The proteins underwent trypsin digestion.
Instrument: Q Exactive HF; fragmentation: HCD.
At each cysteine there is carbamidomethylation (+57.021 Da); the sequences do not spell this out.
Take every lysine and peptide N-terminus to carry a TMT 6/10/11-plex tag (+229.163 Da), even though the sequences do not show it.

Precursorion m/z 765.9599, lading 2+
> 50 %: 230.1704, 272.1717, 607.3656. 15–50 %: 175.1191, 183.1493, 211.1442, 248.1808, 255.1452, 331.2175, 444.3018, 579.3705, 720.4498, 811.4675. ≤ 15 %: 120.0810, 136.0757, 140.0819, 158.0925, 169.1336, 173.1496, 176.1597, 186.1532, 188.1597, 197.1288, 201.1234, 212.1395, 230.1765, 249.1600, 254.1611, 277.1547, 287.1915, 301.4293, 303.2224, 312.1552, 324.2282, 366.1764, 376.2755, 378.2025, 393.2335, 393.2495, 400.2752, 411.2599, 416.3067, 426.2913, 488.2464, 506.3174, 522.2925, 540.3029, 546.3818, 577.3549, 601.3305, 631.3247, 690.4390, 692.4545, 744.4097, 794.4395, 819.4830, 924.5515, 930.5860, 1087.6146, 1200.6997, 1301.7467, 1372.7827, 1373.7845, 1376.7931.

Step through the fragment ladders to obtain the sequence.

The precursor at m/z 765.9599, charge 2+, has a neutral mass of 1529.905 Da.

Starting from water plus a proton (19.018), the y series reads from the C-terminus:
y1 175.1191: +156.1013 = R
y2 272.1717: +97.0526 = P
y4 488.2464: +216.0747 = a gap consistent with D + T, or E + S
y5 601.3305: +113.0841 = L/I
y7 811.4675: +210.1370 = a gap consistent with L/I + P
y8 924.5515: +113.0840 = L/I
y9 1087.6146: +163.0631 = Y
y10 1200.6997: +113.0851 = L/I
Gap from the last y ion to MH+: 330.21 = T with the terminal +229.16

b ions in order from the N-terminus, measured from a proton (1.007):
b1 331.2175: +330.2102 = T with the terminal +229.16
b2 444.3018: +113.0843 = L/I
b3 607.3656: +163.0638 = Y
b4 720.4498: +113.0842 = L/I
b6 930.5860: +210.1362 = a gap consistent with L/I + P

Sequence with mass gaps: TLYL[210.1362]L[216.0747]PR. Any L could be I.

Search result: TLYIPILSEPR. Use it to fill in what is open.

The gap of 210.1362 is PI, calculated 210.137.
The gap of 216.0747 is SE, calculated 216.075.
The whole peptide comes to 1529.902 Da, against 1529.905 measured.

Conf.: almost certain, 99%
Peak labels: 136.0757 Imm-Y; 158.0925 y1-NH3; 175.1191 y1; 183.1493 int(IP-CO); 201.1234 int(LS); 211.1442 int(IP); 230.1704 whole tag; 249.1600 int(LY-CO); 254.1611 y2-H2O; 255.1452 y2-NH3; 272.1717 y2; 277.1547 int(LY); 303.2224 a1; 324.2282 int(IPI); 331.2175 b1; 411.2599 int(PILS); 416.3067 a2; 426.2913 b2-H2O; 444.3018 b2; 488.2464 y4; 540.3029 int(PILSE); 579.3705 a3; 601.3305 y5; 607.3656 b3; 692.4545 a4; 720.4498 b4; 794.4395 y7-NH3; 811.4675 y7; 924.5515 y8; 930.5860 b6; 1087.6146 y9; 1200.6997 y10